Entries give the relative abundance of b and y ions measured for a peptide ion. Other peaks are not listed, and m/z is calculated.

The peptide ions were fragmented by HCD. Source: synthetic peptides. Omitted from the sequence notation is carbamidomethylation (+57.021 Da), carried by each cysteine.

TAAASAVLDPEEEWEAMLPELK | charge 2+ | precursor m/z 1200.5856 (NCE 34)
```text
	147.113 : 55 [y1]
	173.092 : 281 [b2]
	244.129 : 348 [b3]
	260.197 : 336 [y2]
	315.166 : 194 [b4]
	402.198 : 175 [b5]
	473.235 : 245 [b6]
	486.292 : 1000 [y4]
	572.304 : 114 [b7]
	599.376 : 257 [y5]
	730.417 : 81 [y6]
	801.454 : 208 [y7]
	930.496 : 71 [y8]
	1245.618 : 57 [y10]
	1374.661 : 57 [y11]
	1600.756 : 279 [y13]
	1715.783 : 108 [y14]
```

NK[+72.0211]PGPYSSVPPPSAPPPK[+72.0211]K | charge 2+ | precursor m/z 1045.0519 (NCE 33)
```text
	147.113 : 30 [y1]
	315.166 : 134 [b2]
	347.229 : 17 [y2]
	412.219 : 22 [b3]
	444.282 : 88 [y3]
	541.334 : 164 [y4]
	544.311 : 24 [y10^2]
	638.387 : 645 [y5]
	709.424 : 24 [y6]
	729.357 : 15 [b6]
	887.972 : 44 [y17^2]
	893.509 : 71 [y8]
	988.030 : 20 [y18^2]
	990.562 : 131 [y9]
	1087.615 : 1000 [y10]
	1186.683 : 45 [y11]
	1273.715 : 38 [y12]
	1360.747 : 37 [y13]
	1620.863 : 27 [y15]
	1774.937 : 38 [y17]
```

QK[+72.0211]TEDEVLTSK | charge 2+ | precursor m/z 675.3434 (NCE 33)
```text
	147.113 : 347 [y1]
	234.145 : 647 [y2]
	274.176 : 19 [y5^2]
	329.182 : 295 [b2]
	335.193 : 927 [y3]
	430.230 : 62 [b3]
	448.277 : 574 [y4]
	547.345 : 243 [y5]
	559.272 : 28 [b4]
	611.314 : 95 [y10^2]
	676.388 : 99 [y6]
	791.415 : 433 [y7]
	803.342 : 75 [b6]
	920.457 : 393 [y8]
	1021.505 : 1000 [y9]
	1203.574 : 21 [b10]
	1221.621 : 79 [y10]
```

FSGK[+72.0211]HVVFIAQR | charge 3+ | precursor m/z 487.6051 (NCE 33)
```text
	175.119 : 435 [y1]
	235.108 : 107 [b2]
	303.178 : 83 [y2]
	315.156 : 96 [b5^2]
	364.690 : 67 [b6^2]
	374.215 : 468 [y3]
	485.285 : 298 [y8^2]
	487.299 : 516 [y4]
	585.343 : 34 [y9^2]
	613.854 : 86 [y10^2]
	629.304 : 215 [b5]
	634.367 : 1000 [y5]
	657.370 : 412 [y11^2]
	728.373 : 142 [b6]
	733.436 : 975 [y6]
	827.441 : 158 [b7]
	832.504 : 639 [y7]
	969.563 : 368 [y8]
```

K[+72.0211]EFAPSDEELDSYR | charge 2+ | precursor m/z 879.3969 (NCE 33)
```text
	175.119 : 118 [y1]
	330.166 : 508 [b2]
	338.182 : 26 [y2]
	425.214 : 250 [y3]
	477.234 : 502 [b3]
	540.241 : 47 [y4]
	548.271 : 68 [b4]
	605.765 : 80 [y10^2]
	653.325 : 58 [y5]
	782.368 : 45 [y6]
	911.411 : 145 [y7]
	1026.438 : 73 [y8]
	1113.469 : 84 [y9]
	1210.522 : 1000 [y10]
	1281.559 : 213 [y11]
	1428.628 : 276 [y12]
	1557.670 : 44 [y13]
```

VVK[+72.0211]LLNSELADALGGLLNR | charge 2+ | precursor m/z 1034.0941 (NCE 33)
```text
	175.119 : 279 [y1]
	199.144 : 70 [b2]
	289.162 : 73 [y2]
	399.260 : 1000 [b3]
	402.246 : 99 [y3]
	512.344 : 208 [b4]
	515.330 : 64 [y4]
	572.352 : 104 [y5]
	629.373 : 375 [y6]
	742.457 : 144 [y7]
	813.494 : 462 [y8]
	928.521 : 279 [y9]
	999.558 : 366 [y10]
	1112.642 : 307 [y11]
	1241.685 : 254 [y12]
	1328.717 : 394 [y13]
	1442.760 : 564 [y14]
	1555.844 : 414 [y15]
	1668.928 : 228 [y16]
```

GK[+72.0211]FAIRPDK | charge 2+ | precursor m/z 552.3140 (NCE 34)
```text
	147.113 : 239 [y1]
	258.145 : 559 [b2]
	262.140 : 35 [y2]
	359.193 : 122 [y3]
	405.213 : 134 [b3]
	423.745 : 69 [y7^2]
	476.250 : 49 [b4]
	515.294 : 136 [y4]
	523.803 : 70 [y8^2]
	628.378 : 202 [y5]
	699.415 : 688 [y6]
	745.436 : 75 [b6]
	846.483 : 1000 [y7]
	957.515 : 42 [b8]
```

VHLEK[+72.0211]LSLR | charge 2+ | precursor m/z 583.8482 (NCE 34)
```text
	175.119 : 309 [y1]
	237.135 : 614 [b2]
	288.203 : 92 [y2]
	350.219 : 135 [b3]
	375.235 : 48 [y3]
	479.261 : 26 [b4]
	488.319 : 59 [y4]
	534.314 : 491 [y8^2]
	679.377 : 31 [b5]
	688.435 : 135 [y5]
	817.478 : 440 [y6]
	930.562 : 1000 [y7]
	1067.621 : 33 [y8]
```

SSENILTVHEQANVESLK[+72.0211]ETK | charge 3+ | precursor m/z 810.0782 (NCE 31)
```text
	147.113 : 249 [y1]
	175.071 : 641 [b2]
	248.160 : 315 [y2]
	289.163 : 19 [y4^2]
	304.114 : 191 [b3]
	377.203 : 224 [y3]
	389.221 : 12 [y6^2]
	418.157 : 548 [b4]
	531.241 : 488 [b5]
	560.298 : 31 [y9^2]
	577.319 : 316 [y4]
	644.325 : 123 [b6]
	655.323 : 30 [b12^2]
	659.846 : 26 [y11^2]
	690.403 : 134 [y5]
	745.373 : 79 [b7]
	777.435 : 413 [y6]
	792.897 : 448 [y13^2]
	842.431 : 174 [y14^2]
	844.441 : 16 [b8]
	869.916 : 25 [b16^2]
	892.955 : 475 [y15^2]
	906.478 : 753 [y7]
	949.497 : 1000 [y16^2]
	981.500 : 16 [b9]
	1005.546 : 210 [y8]
	1006.039 : 190 [y17^2]
	1063.060 : 241 [y18^2]
	1119.589 : 388 [y9]
	1127.582 : 117 [y19^2]
	1141.561 : 12 [b20^2]
	1171.098 : 45 [y20^2]
	1190.626 : 283 [y10]
	1309.638 : 22 [b12]
	1318.685 : 224 [y11]
	1423.681 : 19 [b13]
	1447.728 : 262 [y12]
	1522.750 : 47 [b14]
	1584.786 : 103 [y13]
	1683.855 : 14 [y14]
	1784.902 : 20 [y15]
```

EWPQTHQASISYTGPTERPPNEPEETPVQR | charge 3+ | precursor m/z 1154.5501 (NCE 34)
```text
	175.119 : 573 [y1]
	316.129 : 93 [b2]
	499.299 : 201 [y4]
	600.346 : 289 [y5]
	696.841 : 89 [y12^2]
	729.389 : 128 [y6]
	774.892 : 294 [y13^2]
	907.406 : 107 [b7]
	938.463 : 147 [y16^2]
	955.484 : 683 [y8]
	966.974 : 273 [y17^2]
	1017.498 : 489 [y18^2]
	1035.487 : 138 [b18^2]
	1099.030 : 288 [y19^2]
	1142.546 : 983 [y20^2]
	1199.088 : 459 [y21^2]
	1242.604 : 899 [y22^2]
	1278.122 : 1000 [y23^2]
	1342.151 : 927 [y24^2]
	1392.675 : 582 [y12]
	1410.681 : 667 [y25^2]
	1461.205 : 284 [y26^2]
	1525.234 : 99 [y27^2]
	1573.760 : 157 [y28^2]
```

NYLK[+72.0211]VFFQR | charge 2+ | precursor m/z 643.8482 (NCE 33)
```text
	175.119 : 161 [y1]
	278.114 : 305 [b2]
	303.178 : 95 [y2]
	391.198 : 335 [b3]
	448.753 : 25 [y6^2]
	450.246 : 176 [y3]
	505.295 : 16 [y7^2]
	591.314 : 48 [b4]
	597.314 : 522 [y4]
	696.383 : 850 [y5]
	896.499 : 1000 [y6]
	1009.583 : 853 [y7]
	1172.646 : 20 [y8]
```